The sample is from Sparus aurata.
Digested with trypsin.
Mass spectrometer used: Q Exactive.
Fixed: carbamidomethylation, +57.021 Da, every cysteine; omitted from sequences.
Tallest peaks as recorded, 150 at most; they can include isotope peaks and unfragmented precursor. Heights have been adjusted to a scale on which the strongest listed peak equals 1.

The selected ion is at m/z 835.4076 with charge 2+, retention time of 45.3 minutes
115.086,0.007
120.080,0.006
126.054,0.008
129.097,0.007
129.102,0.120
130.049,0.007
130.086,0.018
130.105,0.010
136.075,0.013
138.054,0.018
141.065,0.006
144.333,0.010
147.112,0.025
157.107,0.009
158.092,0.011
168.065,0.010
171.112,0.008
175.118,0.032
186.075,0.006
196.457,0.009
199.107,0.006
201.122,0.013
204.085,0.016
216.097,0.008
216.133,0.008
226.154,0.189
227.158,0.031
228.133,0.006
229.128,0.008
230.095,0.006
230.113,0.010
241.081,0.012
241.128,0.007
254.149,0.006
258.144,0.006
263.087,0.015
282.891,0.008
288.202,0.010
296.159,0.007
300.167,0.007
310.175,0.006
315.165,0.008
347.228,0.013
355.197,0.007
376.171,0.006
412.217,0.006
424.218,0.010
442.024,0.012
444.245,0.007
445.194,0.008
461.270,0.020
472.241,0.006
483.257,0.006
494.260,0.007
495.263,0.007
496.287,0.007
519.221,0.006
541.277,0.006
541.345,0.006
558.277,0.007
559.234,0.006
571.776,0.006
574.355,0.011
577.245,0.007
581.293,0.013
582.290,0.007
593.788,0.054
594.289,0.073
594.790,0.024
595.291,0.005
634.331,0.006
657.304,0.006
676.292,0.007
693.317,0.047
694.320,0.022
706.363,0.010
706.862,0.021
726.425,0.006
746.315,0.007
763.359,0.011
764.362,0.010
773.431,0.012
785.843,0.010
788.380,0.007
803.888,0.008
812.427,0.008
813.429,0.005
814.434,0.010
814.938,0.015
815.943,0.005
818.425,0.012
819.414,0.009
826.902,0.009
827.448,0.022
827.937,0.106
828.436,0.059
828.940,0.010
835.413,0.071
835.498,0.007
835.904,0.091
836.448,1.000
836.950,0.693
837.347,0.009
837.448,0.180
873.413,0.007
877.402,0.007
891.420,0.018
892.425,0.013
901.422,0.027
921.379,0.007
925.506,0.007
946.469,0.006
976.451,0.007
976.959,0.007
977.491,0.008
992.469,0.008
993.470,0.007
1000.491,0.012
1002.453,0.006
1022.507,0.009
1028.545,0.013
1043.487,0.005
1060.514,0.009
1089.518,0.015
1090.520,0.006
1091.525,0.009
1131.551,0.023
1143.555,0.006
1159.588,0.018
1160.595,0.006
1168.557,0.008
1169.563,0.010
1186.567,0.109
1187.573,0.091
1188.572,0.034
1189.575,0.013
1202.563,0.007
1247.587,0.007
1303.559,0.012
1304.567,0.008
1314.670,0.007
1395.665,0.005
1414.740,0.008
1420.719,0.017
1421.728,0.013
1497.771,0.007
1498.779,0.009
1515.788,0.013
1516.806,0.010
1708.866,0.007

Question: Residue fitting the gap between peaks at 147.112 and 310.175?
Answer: Here the gap is 163.063, a match for tyrosine (Y) with its residue mass of 163.063.

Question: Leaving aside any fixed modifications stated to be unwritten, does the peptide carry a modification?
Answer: Yes (acetylation on the N-terminus).

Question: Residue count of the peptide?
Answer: A total of 15 residues.

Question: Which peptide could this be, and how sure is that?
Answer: (ac)-SEPKPPTPTPGDNYK (confidence 0.99)

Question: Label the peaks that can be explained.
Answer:
147.112: y1
310.175: y2
424.218: y3
693.317: y6
891.420: y8
992.469: y9
1089.518: y10
1186.567: y11
593.788: y11(2+)
1314.670: y12
706.363: y13(2+)
130.049: b1
581.293: b5
977.491: b9
1131.551: b11
129.102: y1-H2O
130.086: y1-NH3
676.292: y6-NH3
873.413: y8-H2O
1168.557: y11-H2O
241.081: b2-H2O
826.902: precursor-NH3(2+)
296.159: internal PPT
355.197: internal EPK
494.260: internal PPTPT
136.075: Imm-Y
130.105: y1-H2O isotope
594.289: y11(2+) isotope
594.790: y11(2+) 2nd isotope
595.291: y11(2+) 3rd isotope
694.320: y6 isotope
892.425: y8 isotope
993.470: y9 isotope
1090.520: y10 isotope
1091.525: y10 2nd isotope
1169.563: y11-H2O isotope
1187.573: y11 isotope
1188.572: y11 2nd isotope
1189.575: y11 3rd isotope

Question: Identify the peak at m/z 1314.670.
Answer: Peak m/z 1314.670 -> y12: the last 12 residues (KPPTPTPGDNYK), charge 1+.